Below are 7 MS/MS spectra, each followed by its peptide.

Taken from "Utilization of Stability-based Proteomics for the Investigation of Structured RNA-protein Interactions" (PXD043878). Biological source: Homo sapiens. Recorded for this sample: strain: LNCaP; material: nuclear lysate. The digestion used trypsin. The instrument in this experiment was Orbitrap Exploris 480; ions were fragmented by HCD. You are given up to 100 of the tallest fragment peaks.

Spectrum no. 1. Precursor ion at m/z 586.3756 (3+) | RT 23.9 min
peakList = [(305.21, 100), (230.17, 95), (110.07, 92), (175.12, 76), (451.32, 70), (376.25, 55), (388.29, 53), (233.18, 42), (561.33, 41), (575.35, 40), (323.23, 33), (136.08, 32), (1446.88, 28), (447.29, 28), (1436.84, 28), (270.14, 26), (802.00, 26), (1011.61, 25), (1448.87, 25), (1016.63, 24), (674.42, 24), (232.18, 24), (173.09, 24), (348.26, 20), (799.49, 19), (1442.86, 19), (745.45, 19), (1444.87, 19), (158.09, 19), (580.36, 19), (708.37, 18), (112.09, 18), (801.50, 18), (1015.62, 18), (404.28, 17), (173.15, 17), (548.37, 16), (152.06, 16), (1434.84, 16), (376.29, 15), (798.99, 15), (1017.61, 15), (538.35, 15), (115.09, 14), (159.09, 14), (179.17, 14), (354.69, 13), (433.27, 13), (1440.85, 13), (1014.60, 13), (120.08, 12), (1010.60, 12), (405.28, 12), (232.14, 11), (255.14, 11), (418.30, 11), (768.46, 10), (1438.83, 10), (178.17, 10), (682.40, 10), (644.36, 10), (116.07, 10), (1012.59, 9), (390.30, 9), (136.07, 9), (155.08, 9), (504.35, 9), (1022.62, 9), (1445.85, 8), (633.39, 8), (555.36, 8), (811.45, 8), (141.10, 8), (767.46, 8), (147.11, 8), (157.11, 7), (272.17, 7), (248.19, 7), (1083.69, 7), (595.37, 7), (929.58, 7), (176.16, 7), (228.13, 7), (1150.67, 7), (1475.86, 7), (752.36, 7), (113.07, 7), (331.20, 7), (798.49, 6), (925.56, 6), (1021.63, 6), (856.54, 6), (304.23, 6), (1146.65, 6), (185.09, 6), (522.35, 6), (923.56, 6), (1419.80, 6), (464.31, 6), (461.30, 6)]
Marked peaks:
mz,ion
451.32,y1+
580.36,y2+
1083.69,y4+
376.25,b1+
447.29,b2+
575.35,b3+
674.42,b4+
745.45,b5+
348.26,a1+
305.21,cleaved tag
Peptide matches:
- (tmtpro)-AAQVAK(tmtpro)EK(tmtpro) (99%)

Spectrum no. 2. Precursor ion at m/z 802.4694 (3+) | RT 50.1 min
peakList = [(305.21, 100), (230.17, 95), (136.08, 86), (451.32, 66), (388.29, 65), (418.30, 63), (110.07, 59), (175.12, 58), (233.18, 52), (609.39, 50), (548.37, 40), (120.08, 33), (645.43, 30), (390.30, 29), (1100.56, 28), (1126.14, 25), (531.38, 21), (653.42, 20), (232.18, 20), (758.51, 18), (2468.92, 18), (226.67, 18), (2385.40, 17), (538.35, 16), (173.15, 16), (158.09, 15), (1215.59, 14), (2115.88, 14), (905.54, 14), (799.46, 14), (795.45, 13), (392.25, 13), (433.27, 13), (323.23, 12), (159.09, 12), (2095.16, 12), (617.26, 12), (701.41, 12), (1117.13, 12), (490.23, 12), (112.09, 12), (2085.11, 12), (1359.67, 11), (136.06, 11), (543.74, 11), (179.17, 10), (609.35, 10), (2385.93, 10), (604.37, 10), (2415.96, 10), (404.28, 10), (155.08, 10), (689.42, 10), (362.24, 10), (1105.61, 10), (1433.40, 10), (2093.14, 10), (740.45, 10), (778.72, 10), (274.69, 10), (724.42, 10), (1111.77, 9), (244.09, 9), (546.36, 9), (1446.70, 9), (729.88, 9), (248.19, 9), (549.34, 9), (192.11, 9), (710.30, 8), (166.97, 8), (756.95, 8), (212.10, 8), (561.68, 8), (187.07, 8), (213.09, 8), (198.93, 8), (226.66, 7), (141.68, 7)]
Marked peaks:
mz,ion
451.32,y1+
538.35,y2+
609.39,y3+
724.42,y4+
795.45,y5+
1100.56,y8+
1215.59,y9+
418.30,b1+
531.38,b2+
645.43,b3+
758.51,b4+
653.42,b6++
740.45,b8++
390.30,a1+
305.21,cleaved tag
Peptide matches:
- (tmtpro)-LLNLK(tmtpro)DSSMADASK(tmtpro) (99%)

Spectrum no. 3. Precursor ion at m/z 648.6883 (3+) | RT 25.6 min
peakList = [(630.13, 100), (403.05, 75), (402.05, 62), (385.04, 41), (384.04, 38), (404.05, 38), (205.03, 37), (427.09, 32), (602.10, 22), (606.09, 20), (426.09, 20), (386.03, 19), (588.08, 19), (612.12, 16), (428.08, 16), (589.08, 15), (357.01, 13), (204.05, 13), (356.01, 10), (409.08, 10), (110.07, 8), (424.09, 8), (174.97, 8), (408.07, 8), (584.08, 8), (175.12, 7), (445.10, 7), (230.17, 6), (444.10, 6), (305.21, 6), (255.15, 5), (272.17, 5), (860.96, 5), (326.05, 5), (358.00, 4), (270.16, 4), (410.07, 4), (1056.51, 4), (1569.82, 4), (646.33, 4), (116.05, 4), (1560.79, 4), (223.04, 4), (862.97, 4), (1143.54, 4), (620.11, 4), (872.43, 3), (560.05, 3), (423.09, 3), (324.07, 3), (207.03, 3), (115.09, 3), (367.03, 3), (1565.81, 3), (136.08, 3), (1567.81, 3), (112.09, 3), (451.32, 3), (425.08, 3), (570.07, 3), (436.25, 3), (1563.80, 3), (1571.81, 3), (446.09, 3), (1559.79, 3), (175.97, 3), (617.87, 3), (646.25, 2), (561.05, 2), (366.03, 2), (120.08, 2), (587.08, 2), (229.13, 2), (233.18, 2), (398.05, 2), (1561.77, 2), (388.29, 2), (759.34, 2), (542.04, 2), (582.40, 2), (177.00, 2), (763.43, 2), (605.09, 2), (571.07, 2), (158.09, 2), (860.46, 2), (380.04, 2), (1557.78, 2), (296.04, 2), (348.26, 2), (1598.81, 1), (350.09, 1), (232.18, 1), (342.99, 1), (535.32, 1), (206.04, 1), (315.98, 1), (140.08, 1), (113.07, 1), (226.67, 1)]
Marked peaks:
mz,ion
175.12,y1+
272.17,y2+
617.87,b6++
763.43,b9++
158.09,y1-NH3+
255.15,y2-NH3+
646.33,y6-CH4SO+
872.43,y8-CH4SO+
1056.51,y10-CH4SO+
1143.54,y11-CH4SO+
112.09,immonium R-NH3
120.08,immonium F
305.21,cleaved tag
Peptide matches:
- (tmtpro)-K(tmtpro)SPSPEFSGM(ox)PR (90%)

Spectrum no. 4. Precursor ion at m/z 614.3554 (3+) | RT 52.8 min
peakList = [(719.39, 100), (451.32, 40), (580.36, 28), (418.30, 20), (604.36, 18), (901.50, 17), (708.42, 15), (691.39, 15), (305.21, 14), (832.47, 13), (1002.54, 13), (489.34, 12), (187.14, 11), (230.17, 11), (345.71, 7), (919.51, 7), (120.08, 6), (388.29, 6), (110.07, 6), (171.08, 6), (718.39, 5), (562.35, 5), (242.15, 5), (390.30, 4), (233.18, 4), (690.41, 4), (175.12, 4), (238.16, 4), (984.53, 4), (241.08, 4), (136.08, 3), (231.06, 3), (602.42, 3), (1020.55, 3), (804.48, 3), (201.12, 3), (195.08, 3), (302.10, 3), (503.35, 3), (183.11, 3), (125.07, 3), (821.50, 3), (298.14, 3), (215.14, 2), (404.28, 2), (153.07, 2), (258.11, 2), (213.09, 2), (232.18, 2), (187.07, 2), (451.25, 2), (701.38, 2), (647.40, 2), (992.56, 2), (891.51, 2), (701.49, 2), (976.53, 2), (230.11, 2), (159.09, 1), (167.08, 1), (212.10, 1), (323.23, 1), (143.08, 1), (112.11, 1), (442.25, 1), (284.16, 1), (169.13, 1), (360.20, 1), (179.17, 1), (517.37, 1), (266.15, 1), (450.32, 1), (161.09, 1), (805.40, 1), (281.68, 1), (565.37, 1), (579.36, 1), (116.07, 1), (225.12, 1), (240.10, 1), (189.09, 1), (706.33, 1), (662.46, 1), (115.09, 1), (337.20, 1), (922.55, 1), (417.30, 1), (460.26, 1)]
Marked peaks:
mz,ion
451.32,y1+
580.36,y2+
708.42,y3+
821.50,y4+
922.55,y5+
418.30,b1+
489.34,b2+
604.36,b3+
719.39,b4+
832.47,b5+
919.51,b6+
1020.55,b7+
562.35,y2-H2O+
281.68,y2-H2O++
690.41,y3-H2O+
691.39,y3-NH3+
345.71,y3-H2O++
804.48,y4-NH3+
992.56,y6-NH3+
701.38,b4-H2O+
901.50,b6-H2O+
1002.54,b7-H2O+
390.30,a1+
891.51,a6+
161.09,ST-CO internal
171.08,ST-H2O internal
183.11,LS-H2O internal
187.07,AD internal
187.14,TL-CO internal
189.09,ST internal
201.12,LS internal
215.14,TL internal
230.11,QE-CO internal
231.06,DD internal
240.10,QE-H2O internal
242.15,LQ internal
258.11,QE internal
302.10,ADD internal
305.21,cleaved tag
Peptide matches:
- (tmtpro)-LADDLSTLQEK(tmtpro) (99%)

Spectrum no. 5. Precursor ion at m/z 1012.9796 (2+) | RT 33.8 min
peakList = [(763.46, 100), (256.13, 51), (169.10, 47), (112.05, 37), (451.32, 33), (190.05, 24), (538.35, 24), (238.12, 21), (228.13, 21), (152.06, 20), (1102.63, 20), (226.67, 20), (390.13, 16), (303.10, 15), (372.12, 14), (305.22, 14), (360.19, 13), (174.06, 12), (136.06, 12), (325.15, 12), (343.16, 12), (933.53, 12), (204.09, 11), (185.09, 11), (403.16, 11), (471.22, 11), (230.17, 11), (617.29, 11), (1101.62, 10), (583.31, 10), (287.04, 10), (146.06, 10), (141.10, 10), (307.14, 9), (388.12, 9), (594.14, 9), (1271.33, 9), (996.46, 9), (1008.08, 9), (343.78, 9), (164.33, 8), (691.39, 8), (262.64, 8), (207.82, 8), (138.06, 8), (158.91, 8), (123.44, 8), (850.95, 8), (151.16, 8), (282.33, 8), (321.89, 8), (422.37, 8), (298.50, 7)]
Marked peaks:
mz,ion
451.32,y1+
538.35,y2+
763.46,y4+
583.31,y8++
174.06,b1+
303.10,b2+
390.13,b3+
933.53,y6-CH4SO+
1101.62,y8-CH4SO+
372.12,b3-H2O+
146.06,a1+
238.12,SPA-H2O internal
256.13,SPA internal
343.16,SPAS internal
403.16,PASM(ox) internal
471.22,PASSQ internal
305.22,cleaved tag
Peptide matches:
- (ac)-MESPASSQPASM(ox)PQSK(tmtpro) (90%)

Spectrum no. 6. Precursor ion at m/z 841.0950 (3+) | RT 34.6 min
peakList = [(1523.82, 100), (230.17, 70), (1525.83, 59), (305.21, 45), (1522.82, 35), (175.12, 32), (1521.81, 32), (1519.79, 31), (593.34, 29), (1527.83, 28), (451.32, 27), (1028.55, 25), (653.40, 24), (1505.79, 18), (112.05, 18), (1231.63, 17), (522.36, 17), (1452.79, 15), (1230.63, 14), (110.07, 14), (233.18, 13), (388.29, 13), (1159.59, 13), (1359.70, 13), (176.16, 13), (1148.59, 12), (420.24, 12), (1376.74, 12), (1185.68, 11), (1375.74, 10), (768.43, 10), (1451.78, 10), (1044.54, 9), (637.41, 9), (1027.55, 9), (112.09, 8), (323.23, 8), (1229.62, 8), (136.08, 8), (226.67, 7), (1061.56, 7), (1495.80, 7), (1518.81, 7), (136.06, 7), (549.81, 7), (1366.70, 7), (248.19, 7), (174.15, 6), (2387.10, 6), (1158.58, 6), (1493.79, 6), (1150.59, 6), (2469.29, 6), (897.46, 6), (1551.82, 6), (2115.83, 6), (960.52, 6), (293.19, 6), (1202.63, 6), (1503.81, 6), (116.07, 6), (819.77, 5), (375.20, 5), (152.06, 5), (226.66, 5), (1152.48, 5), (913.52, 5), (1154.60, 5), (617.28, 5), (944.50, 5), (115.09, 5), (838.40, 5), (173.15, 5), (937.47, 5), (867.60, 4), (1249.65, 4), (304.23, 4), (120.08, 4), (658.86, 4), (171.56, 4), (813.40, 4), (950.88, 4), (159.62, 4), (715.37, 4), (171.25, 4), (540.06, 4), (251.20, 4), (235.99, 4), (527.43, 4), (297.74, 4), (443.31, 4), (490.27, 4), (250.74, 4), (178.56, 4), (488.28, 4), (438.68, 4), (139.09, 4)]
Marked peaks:
mz,ion
175.12,y1+
375.20,y3+
488.28,y4+
960.52,y9+
1061.56,y10+
1148.59,y11+
420.24,b1+
549.81,b4++
768.43,y7-H2O+
1044.54,y10-NH3+
1231.63,y12-CH4SO+
819.77,prec-CH4SO+++
112.09,immonium R-NH3
305.21,cleaved tag
Peptide matches:
- (tmtpro)-DMK(tmtpro)DQM(ox)STSSVQALAER (85%)

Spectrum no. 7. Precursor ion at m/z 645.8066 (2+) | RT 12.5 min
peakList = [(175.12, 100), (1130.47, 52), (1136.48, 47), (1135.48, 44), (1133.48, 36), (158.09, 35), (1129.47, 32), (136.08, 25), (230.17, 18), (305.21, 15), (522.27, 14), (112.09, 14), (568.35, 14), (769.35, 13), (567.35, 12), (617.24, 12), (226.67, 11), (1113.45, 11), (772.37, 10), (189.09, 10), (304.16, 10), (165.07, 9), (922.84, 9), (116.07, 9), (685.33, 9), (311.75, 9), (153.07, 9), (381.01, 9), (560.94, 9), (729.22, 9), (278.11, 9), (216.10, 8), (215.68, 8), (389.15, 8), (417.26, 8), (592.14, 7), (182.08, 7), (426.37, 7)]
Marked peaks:
mz,ion
175.12,y1+
304.16,y2+
769.35,y6+
522.27,b2+
685.33,b3+
772.37,b4+
158.09,y1-NH3+
112.09,immonium R-NH3
136.08,immonium Y
305.21,cleaved tag
Peptide matches:
- (tmtpro)-CNYSQSER (98%)